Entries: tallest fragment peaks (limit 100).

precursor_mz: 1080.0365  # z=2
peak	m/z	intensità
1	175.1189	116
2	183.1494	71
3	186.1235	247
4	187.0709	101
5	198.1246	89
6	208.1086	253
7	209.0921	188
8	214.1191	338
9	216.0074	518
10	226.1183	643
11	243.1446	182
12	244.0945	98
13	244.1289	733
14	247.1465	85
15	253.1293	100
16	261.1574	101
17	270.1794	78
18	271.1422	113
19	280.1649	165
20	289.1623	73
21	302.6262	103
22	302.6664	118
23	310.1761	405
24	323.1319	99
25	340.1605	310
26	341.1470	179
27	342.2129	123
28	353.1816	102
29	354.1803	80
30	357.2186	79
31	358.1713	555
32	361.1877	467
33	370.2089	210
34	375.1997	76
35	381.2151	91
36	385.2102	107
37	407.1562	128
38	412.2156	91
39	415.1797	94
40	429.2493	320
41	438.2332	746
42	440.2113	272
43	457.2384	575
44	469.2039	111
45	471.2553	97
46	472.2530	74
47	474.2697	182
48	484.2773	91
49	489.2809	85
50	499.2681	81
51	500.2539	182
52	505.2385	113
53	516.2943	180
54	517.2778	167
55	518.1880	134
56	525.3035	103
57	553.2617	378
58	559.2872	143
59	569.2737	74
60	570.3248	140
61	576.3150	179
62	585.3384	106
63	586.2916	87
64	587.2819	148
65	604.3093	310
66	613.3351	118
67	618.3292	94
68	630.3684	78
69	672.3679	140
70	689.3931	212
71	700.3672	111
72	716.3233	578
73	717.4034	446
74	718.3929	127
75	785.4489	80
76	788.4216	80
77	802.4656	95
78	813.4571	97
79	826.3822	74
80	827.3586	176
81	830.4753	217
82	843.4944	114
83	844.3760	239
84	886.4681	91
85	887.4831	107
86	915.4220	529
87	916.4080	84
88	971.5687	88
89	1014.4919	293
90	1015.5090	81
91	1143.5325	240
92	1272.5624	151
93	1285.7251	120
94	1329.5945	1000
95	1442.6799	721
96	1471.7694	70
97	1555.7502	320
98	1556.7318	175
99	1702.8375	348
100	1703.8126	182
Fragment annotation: y2 +YK = 310.1761; y3 +A = 381.2151; y4 +G = 438.2332; y5 +D = 553.2617; y6 +Y = 716.3233; y7 +Q = 844.3760; y8 +A = 915.4220; y9 +V = 1014.4919; y10 +E = 1143.5325; y11 +E = 1272.5624; y12 +G = 1329.5945; y13 +L = 1442.6799; y14 +I = 1555.7502; y15 +F = 1702.8375; b2 +DK = 244.1289; b3 +N = 358.1713; b4 +V = 457.2384; b5 +F = 604.3093; b6 +I = 717.4034; b7 +L = 830.4753; y7-H2O = 826.3822; y7-NH3 = 827.3586; b2-H2O = 226.1183; b3-H2O = 340.1605; b3-NH3 = 341.1470; b4-NH3 = 440.2113; b5-H2O = 586.2916; b5-NH3 = 587.2819; b6-NH3 = 700.3672; b7-NH3 = 813.4571; b9-NH3++ = 500.2539; b15-H2O = 1703.8126; a5 = 576.3150; a6 = 689.3931; int NV-CO = 186.1235; int GE = 187.0709; int NV = 214.1191; int KN = 243.1446; int DGA = 244.0945; int FI = 261.1574; int KNV = 342.2129; int NVF = 361.1877; int QYD = 407.1562; int GEEV = 415.1797; int NVFI = 474.2697; int KNVF = 489.2809
Ranked matches:
#1 DKNVFILGEEVAQYDGAYK: 99%
Modifications: none
Elemental formula: C98H147N23O32
Monoisotopic mass: 2158.0582 Da
Mass error: +0.1 ppm
Share of listed intensity explained: 68%
Bonds covered: 16 of 18
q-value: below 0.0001
Source protein: Pyruvate dehydrogenase E1 component subunit beta (EmuJ_000956200, A0A068YHS6)
Residues: 49-67
Precursor neutral mass: 2158.058 Da
Stretches of unproven order: D1-K2, Y18-K19

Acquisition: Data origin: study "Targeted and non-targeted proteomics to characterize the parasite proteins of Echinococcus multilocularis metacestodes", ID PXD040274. Source organism: Echinococcus multilocularis. The sample: material: metacestode vesicle tissue; method: nanoLC C18, Q Exactive, data-dependent label-free. Cleaved with trypsin. Acquired with HCD fragmentation.